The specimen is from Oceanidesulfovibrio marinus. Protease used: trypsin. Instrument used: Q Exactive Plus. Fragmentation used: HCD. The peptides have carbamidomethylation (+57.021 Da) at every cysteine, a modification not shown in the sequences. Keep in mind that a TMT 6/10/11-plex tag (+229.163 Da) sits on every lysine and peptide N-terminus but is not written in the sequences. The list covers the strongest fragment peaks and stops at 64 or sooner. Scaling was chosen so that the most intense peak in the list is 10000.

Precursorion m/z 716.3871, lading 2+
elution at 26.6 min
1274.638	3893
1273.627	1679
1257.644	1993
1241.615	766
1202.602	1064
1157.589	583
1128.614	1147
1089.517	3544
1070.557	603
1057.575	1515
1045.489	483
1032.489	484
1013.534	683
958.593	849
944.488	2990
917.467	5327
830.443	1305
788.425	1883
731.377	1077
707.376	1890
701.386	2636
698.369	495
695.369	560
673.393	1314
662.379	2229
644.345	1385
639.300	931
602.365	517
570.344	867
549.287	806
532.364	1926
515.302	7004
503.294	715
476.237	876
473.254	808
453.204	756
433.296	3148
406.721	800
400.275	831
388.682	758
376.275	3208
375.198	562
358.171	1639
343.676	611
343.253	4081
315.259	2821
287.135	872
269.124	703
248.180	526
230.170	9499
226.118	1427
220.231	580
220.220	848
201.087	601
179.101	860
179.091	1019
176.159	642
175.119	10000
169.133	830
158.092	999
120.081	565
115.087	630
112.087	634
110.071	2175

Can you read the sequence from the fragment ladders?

Precursor m/z 716.3871, charge 2+, neutral mass 1430.760 Da.

y series, read from the C-terminus, beginning at water plus a proton (19.018):
y1 175.119: +156.101 = R
y3 375.198: +200.079 = possibly A + E
y? 788.425: +413.227 = an open gap
y? 917.467: +129.042 = E
y? 1032.489: +115.022 = D
y? 1089.517: +57.028 = G
From: last y ion; to: whole peptide (MH+); difference: 342.25 = L/I with the terminal +229.16

b ladder (N-terminus first), start = proton (1.007):
b1 343.253: +342.246 = L/I with the terminal +229.16
b2 400.275: +57.022 = G
b3 515.302: +115.027 = D
b4 644.345: +129.043 = E
b5 731.377: +87.032 = S
b6 830.443: +99.066 = V
b7 944.488: +114.045 = N
b8 1057.575: +113.087 = L/I
b9 1128.614: +71.039 = A
b10 1257.644: +129.030 = E
Taking water and the last b ion from MH+ leaves 156.11 = R

The peptide IGDESVNIAER is the match, with a theoretical mass of 1430.757 Da. These steps cannot tell L from I.

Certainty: 99%
Assignments: 112.087: immonium R-17, 158.092: y1-17, 175.119: y1, 201.087: internal AE, 230.170: whole tag, 287.135: y2-17, 315.259: a1, 343.253: b1, 358.171: y3-17, 375.198: y3, 400.275: b2, 515.302: b3, 644.345: b4, 707.376: precursor-18^2, 731.377: b5, 788.425: y7, 830.443: b6, 917.467: y8, 944.488: b7, 1032.489: y9, 1057.575: b8, 1089.517: y10, 1128.614: b9, 1257.644: b10